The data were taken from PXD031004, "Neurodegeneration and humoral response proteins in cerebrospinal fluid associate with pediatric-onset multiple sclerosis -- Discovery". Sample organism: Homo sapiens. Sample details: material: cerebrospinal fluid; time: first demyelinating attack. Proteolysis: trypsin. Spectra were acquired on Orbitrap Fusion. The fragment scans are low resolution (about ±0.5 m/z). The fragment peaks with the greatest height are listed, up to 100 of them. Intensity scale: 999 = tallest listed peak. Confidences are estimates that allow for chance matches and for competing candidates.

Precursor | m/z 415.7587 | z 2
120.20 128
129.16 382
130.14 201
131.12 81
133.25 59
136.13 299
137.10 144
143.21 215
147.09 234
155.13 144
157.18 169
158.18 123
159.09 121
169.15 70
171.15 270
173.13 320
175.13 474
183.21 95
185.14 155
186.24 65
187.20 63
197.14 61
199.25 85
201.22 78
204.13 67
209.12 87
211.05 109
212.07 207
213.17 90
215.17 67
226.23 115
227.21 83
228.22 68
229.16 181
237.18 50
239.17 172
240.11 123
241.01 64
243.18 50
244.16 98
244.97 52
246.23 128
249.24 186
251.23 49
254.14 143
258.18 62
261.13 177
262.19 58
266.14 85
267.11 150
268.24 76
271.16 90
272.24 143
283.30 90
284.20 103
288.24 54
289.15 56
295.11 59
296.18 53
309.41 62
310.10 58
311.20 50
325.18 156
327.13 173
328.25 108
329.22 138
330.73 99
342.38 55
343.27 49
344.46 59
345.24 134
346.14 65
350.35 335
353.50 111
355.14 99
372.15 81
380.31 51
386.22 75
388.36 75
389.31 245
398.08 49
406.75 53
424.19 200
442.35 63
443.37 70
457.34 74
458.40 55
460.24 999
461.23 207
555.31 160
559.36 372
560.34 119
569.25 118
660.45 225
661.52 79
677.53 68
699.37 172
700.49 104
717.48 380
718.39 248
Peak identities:
175.13	y1+ +R
389.31	y3+ +LT
460.24	y4+ +A
660.45	y6+ +LS
717.48	y7+ +G
171.15	b2+ +IG
284.20	b3+ +L
555.31	b6+ +SAL
157.18	y1-H2O+
258.18	y2-H2O+
443.37	y4-NH3+
350.35	y7-H2O++
266.14	b3-H2O+
143.21	a2+
461.23	y4+ M+1
661.52	y6+ M+1
Call: IGLSALTR (almost certain)
Theoretical neutral mass: 829.5022 Da
Error: +0.8 ppm
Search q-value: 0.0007
Protein match: Olfactory receptor 51D1 (OR51D1, Q8NGF3)
Protein positions: 157-164